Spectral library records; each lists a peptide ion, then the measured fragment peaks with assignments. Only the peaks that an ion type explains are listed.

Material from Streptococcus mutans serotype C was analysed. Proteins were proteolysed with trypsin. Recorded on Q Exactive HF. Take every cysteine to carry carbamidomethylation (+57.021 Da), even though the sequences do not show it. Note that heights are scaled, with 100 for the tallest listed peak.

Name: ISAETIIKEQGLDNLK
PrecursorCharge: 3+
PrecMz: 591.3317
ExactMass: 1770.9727
x: [129.102, 130.086, 131.081, 147.112, 159.076, 173.092, 173.128, 183.113, 187.144, 201.088, 201.123, 213.086, 215.138, 231.097, 242.186, 254.149, 260.196, 284.123, 288.118, 302.134, 326.171, 344.182, 374.239, 389.165, 415.219, 474.255, 484.239, 489.265, 502.250, 522.786, 579.328, 597.319, 635.869, 659.371, 686.393, 741.914, 750.915, 769.421, 770.402, 786.437, 787.430, 820.945, 829.950, 898.461, 916.472, 1027.547, 1044.566, 1140.623, 1157.649, 1270.733, 1371.778]
intensity: [52, 18, 16, 27, 23, 13, 60, 43, 24, 24, 37, 15, 20, 12, 17, 24, 15, 22, 20, 29, 13, 9, 28, 28, 14, 8, 35, 20, 14, 31, 27, 7, 13, 41, 36, 12, 15, 7, 28, 28, 26, 13, 53, 34, 73, 13, 100, 11, 76, 16, 9]
assignment: ["y1-H2O", "y1-NH3", "internal SA-CO", "y1", "internal SA", "internal AE-CO", "a2", "b2-H2O", "internal TI-CO", "internal AE", "b2", "internal ET-H2O", "internal TI", "internal ET", "y2-H2O", "b3-H2O", "y2", "internal AET-H2O", "internal SAE", "internal AET", "internal ETI-H2O", "internal ETI", "y3", "internal SAET", "internal AETI", "a5", "b5-H2O", "y4", "b5", "y9++", "y10++", "b6-H2O", "y11++", "y6", "y12++", "y13-H2O++", "y13++", "y7-H2O", "y7-NH3", "y14++", "y7", "y15-H2O++", "y15++", "y8-H2O", "y8", "y9-NH3", "y9", "y10-NH3", "y10", "y11", "y12"]
Assignment confidence: firm, 99%

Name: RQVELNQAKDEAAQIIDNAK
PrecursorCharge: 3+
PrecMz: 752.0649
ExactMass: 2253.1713
x: [200.139, 218.150, 315.165, 332.193, 513.278, 560.302, 626.360, 872.476, 922.473, 939.499, 1187.588]
intensity: [26, 21, 22, 70, 43, 36, 26, 33, 27, 100, 38]
assignment: ["y2-H2O", "y2", "y3-NH3", "y3", "b4", "y5", "b5", "y8", "b8-NH3", "b8", "y11"]
Assignment confidence: firm, 99%

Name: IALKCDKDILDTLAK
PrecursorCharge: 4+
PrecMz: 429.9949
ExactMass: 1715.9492
x: [129.102, 130.086, 147.113, 157.133, 185.128, 200.139, 201.123, 218.150, 312.154, 330.163, 331.233, 432.281, 472.744, 473.255, 529.292, 547.310, 660.384, 944.480]
intensity: [100, 33, 47, 50, 23, 9, 25, 53, 15, 7, 15, 17, 9, 6, 9, 32, 19, 8]
assignment: ["y1-H2O", "y1-NH3", "y1", "a2", "b2", "y2-H2O", "y2-NH3", "y2", "internal LDT-H2O", "internal LDT", "y3", "y4", "b8++", "internal ALKC", "b9++", "y5", "y6", "b8"]
Assignment confidence: firm, 99%

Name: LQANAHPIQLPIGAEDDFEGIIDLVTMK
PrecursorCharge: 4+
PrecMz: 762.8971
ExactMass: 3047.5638
x: [211.145, 229.116, 242.150, 268.165, 277.117, 278.154, 334.139, 339.202, 342.203, 360.104, 379.199, 429.236, 478.268, 487.265, 487.766, 591.353, 592.336, 635.327, 706.379, 712.912, 732.379, 819.463, 845.454, 956.501, 973.523, 989.568, 1086.599, 1118.607, 1296.724]
intensity: [8, 9, 28, 22, 11, 12, 8, 22, 8, 6, 61, 6, 24, 8, 9, 33, 28, 22, 48, 15, 8, 100, 25, 7, 41, 81, 91, 38, 28]
assignment: ["internal PI", "internal ID", "b2", "internal PIG", "internal FE", "y2", "internal FEG", "internal PIQ", "internal IID", "internal EDD", "y3", "internal DLVT", "y4", "b9++", "b9++ isotope", "y5", "b11++", "b6", "y6", "b14++", "b7", "y7", "b8", "b9-NH3", "b9", "y9", "b10", "y10", "b12"]
Assignment confidence: firm, 99%

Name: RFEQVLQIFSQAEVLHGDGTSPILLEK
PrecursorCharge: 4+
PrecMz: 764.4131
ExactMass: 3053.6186
x: [214.156, 216.098, 242.150, 256.092, 258.145, 274.104, 276.155, 300.156, 330.676, 387.222, 389.239, 416.181, 433.217, 451.247, 502.322, 561.278, 632.350, 633.838, 660.346, 712.462, 745.437, 773.431, 799.485, 804.438, 839.956, 895.468, 901.489, 947.502, 957.562, 986.578, 1014.577, 1021.035, 1077.581, 1129.611, 1266.668, 1379.754]
intensity: [6, 6, 19, 21, 14, 13, 12, 6, 9, 12, 16, 5, 8, 9, 14, 41, 27, 11, 100, 15, 11, 55, 7, 9, 15, 8, 100, 30, 11, 21, 39, 22, 11, 42, 30, 17]
assignment: ["internal LQ-CO", "internal SQ", "internal LQ", "internal DGT-H2O", "y2-H2O", "internal DGT", "y2", "internal AEV", "b5++", "b6++", "y3", "internal SQAE", "b3", "b7++", "y4", "b4", "a5", "y12++", "b5", "y6", "a6", "b6", "y7", "y15++", "y16++", "y17-NH3++", "b7", "y18++", "y9", "a8", "b8", "y19++", "y20++", "y11", "y12", "y13"]
Assignment confidence: firm, 99%